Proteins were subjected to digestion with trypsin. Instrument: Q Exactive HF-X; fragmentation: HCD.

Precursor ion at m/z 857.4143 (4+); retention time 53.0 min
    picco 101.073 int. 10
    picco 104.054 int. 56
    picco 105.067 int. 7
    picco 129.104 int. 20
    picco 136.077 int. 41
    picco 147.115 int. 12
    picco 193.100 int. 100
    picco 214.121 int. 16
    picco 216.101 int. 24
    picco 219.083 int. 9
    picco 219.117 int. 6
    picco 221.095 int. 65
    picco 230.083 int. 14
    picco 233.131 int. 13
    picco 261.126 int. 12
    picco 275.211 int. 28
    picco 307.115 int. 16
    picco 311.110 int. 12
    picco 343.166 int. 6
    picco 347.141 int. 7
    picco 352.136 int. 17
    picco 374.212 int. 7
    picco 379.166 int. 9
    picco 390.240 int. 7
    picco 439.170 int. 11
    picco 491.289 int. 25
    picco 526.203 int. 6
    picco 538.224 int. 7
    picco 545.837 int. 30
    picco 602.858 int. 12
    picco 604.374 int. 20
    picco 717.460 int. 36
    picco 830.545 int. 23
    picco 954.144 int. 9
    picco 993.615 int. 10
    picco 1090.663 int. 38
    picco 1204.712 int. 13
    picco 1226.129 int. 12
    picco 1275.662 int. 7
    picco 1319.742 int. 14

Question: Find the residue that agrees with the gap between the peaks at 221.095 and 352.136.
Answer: The residue matching the gap of 131.041 is methionine (M), residue mass 131.040.

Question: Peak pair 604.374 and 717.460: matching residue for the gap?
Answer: The distance between the peaks is 113.086, which fits the residue mass of leucine or isoleucine (L/I), 113.084.

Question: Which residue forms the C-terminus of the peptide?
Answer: It is lysine (K).

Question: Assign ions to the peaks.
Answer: {"Q immonium": 101.073, "M immonium": 104.054, "y1-H2O": 129.104, "Y immonium": 136.077, "y1": 147.115, "a2": 193.100, "internal-SQ": 216.101, "internal-MS": 219.083, "b2": 221.095, "internal-PY-CO": 233.131, "internal-PY": 261.126, "y2": 275.211, "internal-YM[Oxidation]": 311.110, "internal-NLD": 343.166, "internal-MSQ": 347.141, "b3": 352.136, "internal-PYI": 374.212, "internal-SQY": 379.166, "y3": 390.240, "b4": 439.170, "y4": 491.289, "internal-SQYM[Oxidation]": 526.203, "y9++": 545.837, "y10++": 602.858, "y5": 604.374, "y6": 717.460, "y7": 830.545, "y24+++": 954.144, "y8": 993.615, "y9": 1090.663, "y10": 1204.712, "y21++": 1226.129, "y22++": 1275.662, "y11": 1319.742}

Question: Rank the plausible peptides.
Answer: {"GYMSQYM[Oxidation]VTDNDKMEANLDNPYILITDKK": "probable", "GYMSQYMVTDNDKM[Oxidation]EANLDNPYILITDKK": "unlikely"}